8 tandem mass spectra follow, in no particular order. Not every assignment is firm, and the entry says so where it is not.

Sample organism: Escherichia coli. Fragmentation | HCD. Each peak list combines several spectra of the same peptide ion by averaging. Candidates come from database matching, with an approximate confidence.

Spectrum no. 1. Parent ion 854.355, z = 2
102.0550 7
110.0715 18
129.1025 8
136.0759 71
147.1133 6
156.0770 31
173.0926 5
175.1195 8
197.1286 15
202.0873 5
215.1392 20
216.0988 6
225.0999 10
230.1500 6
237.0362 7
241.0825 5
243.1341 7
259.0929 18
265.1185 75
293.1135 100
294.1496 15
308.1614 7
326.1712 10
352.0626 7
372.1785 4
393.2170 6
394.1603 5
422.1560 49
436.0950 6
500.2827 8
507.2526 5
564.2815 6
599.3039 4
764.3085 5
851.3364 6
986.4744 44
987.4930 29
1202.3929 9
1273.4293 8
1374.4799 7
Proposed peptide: YEEITASC[+57.0215]SCGNVM[+15.9949]K
Match confidence: confident
Lower-ranked matches: nothing close
PTMs: carbamidomethylation on C8 and oxidation on M14; Source protein: Large ribosomal subunit protein bL31 (rpmE, P0A7M9)
Marked peaks: [(102.06, "immonium E"), (129.10, "y1-18"), (136.08, "immonium Y"), (147.11, "y1"), (173.09, "int TA"), (197.13, "int IT-18"), (215.14, "int IT"), (230.15, "y2-64"), (241.08, "int EE-18"), (243.13, "int EI"), (259.09, "int EE"), (265.12, "a2"), (293.11, "b2"), (294.15, "y2"), (372.18, "int EEI"), (393.22, "y3"), (394.16, "a3"), (422.16, "b3"), (500.28, "y5-64"), (564.28, "y5"), (764.31, "y14-17^2")]

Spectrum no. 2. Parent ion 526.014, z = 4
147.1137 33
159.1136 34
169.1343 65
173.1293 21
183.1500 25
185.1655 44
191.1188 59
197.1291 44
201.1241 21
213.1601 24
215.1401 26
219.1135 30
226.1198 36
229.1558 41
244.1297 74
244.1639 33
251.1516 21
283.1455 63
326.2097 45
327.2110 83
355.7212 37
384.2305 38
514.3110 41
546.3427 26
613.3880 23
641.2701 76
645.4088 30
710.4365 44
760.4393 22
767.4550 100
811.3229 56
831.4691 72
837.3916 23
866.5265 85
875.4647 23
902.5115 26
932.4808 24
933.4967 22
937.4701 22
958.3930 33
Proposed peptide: YFDEDHSN[+0.9840]LIVGPVNKPR
Match confidence: fairly confident
Lower-ranked matches: nothing close
PTMs: deamidation on N8; Source protein: Bifunctional polymyxin resistance protein ArnA (arnA, P77398)
Marked peaks: [(283.15, "a2"), (327.21, "y9^3"), (355.72, "y6^2"), (384.23, "y7^2"), (514.31, "y4"), (613.39, "y5"), (710.44, "y6"), (767.46, "y7"), (866.53, "y8")]

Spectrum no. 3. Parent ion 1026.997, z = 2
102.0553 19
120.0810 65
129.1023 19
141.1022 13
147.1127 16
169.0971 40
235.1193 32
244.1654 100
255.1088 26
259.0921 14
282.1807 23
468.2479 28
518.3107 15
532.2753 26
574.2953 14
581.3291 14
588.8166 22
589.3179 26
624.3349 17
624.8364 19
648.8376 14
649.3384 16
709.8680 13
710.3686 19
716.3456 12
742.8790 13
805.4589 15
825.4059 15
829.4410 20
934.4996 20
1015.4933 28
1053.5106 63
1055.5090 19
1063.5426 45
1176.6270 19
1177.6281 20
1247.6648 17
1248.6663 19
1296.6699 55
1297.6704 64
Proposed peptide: EEHYRADTLDITFDVTK
Match confidence: leaning
Lower-ranked matches: nothing close
Marked peaks: [(102.06, "a1"), (120.08, "immonium F"), (129.10, "y1-18"), (147.11, "y1"), (259.09, "b2"), (710.37, "y6"), (805.46, "y7-18"), (829.44, "y14^2")]

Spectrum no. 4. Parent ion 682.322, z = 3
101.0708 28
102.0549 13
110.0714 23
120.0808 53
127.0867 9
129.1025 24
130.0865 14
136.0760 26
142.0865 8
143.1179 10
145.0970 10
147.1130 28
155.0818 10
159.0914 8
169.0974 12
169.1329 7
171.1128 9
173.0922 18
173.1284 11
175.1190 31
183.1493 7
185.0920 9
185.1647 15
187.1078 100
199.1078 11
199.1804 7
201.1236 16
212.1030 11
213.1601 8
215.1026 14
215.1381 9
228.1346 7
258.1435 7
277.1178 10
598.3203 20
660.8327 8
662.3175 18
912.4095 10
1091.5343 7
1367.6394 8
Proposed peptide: DVQTAVFEIETQPAM[+15.9949]AEK plus a sodium ion in place of a proton (+21.982 Da), site not determined
Match confidence: tentative
Lower-ranked matches: nothing close
Marked peaks: [(101.07, "immonium Q"), (102.05, "immonium E"), (120.08, "immonium F"), (129.10, "y1-18"), (130.09, "y1-17"), (147.11, "y1"), (187.11, "a2"), (215.10, "b2"), (258.14, "y2-18"), (598.32, "y6-64"), (662.32, "y6"), (912.41, "b8"), (1367.64, "y12-64")]

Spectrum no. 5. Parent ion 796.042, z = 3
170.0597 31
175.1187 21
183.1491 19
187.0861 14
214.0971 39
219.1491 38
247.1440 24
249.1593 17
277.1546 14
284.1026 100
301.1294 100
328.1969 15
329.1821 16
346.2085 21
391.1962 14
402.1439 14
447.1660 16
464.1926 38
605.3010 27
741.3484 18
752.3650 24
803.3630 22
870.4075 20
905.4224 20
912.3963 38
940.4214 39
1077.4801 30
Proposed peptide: WNYLAAWGYALHHNNNDQAK
Match confidence: fairly confident
Lower-ranked matches: nothing close
PTMs: none; Source protein: Sulfate-binding protein (sbp, P0AG78)
Marked peaks: [(249.16, "int YL-28"), (277.15, "int YL"), (284.10, "b2-17"), (301.13, "b2"), (328.20, "y3-18"), (329.18, "y3-17"), (346.21, "y3"), (391.20, "int NYL"), (447.17, "b3-17"), (464.19, "b3"), (741.35, "y13^2"), (803.36, "y7"), (905.42, "b7"), (940.42, "y8"), (1077.48, "y9")]

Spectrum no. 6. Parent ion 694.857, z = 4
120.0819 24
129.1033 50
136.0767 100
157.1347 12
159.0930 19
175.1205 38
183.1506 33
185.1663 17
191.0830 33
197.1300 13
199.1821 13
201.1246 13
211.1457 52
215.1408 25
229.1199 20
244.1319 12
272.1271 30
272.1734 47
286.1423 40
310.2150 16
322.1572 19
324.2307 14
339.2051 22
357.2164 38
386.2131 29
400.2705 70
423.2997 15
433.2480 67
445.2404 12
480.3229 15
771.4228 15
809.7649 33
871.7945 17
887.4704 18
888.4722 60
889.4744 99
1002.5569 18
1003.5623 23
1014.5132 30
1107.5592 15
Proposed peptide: YWDVELREIPMRPGQLFMDPKR
Match confidence: tentative
Lower-ranked matches: nothing close
Marked peaks: [(120.08, "immonium F"), (136.08, "immonium Y"), (159.09, "immonium W"), (175.12, "y1"), (183.15, "int IP-28"), (201.12, "int VE-28"), (211.15, "int IP"), (229.12, "int VE"), (322.16, "a2"), (400.27, "y3"), (445.24, "y7-17^2"), (771.42, "y19^3"), (809.76, "y20^3"), (871.79, "y21^3"), (889.47, "y7-17")]

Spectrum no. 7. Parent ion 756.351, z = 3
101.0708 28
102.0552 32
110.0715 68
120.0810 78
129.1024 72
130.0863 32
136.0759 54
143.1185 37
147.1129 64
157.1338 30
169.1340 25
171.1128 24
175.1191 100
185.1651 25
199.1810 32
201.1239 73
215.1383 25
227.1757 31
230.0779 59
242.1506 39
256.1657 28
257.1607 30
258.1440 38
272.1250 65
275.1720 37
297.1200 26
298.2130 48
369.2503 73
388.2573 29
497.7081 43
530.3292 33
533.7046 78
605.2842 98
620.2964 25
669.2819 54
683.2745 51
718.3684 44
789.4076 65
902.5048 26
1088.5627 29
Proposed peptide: GDVLADGPSTDLGELALGQNMR and a potassium ion in place of a proton (+37.956 Da), position not fixed by the fragments
Match confidence: fairly confident
Lower-ranked matches: nothing close
Source protein: DNA-directed RNA polymerase subunit beta (rpoB, P0A8V2)
Marked peaks: [(101.07, "immonium Q"), (102.06, "immonium E"), (175.12, "y1"), (242.15, "int ALG"), (272.13, "b3"), (298.21, "int LAL"), (605.28, "y5"), (718.37, "y6"), (789.41, "y7"), (1088.56, "y10")]

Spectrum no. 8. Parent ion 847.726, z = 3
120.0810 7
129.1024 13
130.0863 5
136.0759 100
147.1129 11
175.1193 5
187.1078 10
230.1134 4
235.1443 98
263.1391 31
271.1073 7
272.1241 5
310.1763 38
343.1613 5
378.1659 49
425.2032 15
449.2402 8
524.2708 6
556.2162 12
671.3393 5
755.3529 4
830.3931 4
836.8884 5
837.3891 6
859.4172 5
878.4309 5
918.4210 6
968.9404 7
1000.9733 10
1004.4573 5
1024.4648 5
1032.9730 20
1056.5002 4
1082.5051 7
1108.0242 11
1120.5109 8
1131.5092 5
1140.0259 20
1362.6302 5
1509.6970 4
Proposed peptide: YVDVGATYYFNKNM[+15.9949]STFVDYK
Match confidence: confident
Lower-ranked matches: nothing close
PTMs: oxidation on M14; Source protein: Putative outer membrane porin protein NmpC (nmpC, P21420)
Marked peaks: [(120.08, "immonium F"), (129.10, "y1-18"), (130.09, "y1-17"), (136.08, "immonium Y"), (147.11, "y1"), (230.11, "int GAT"), (235.14, "a2"), (263.14, "b2"), (272.12, "int DVG"), (310.18, "y2"), (343.16, "int DVGA"), (378.17, "b3"), (425.20, "y3"), (524.27, "y4"), (671.34, "y5"), (755.35, "y12^2"), (836.89, "y13^2"), (837.39, "y13^2 iso1"), (859.42, "y7"), (918.42, "y14^2"), (968.94, "y15^2"), (1000.97, "y17-64^2"), (1004.46, "y16^2"), (1024.46, "y17-17^2"), (1032.97, "y17^2"), (1056.50, "y9-64"), (1082.51, "y18^2"), (1108.02, "y19-64^2"), (1131.51, "y19-17^2"), (1140.03, "y19^2"), (1362.63, "y11"), (1509.70, "y12")]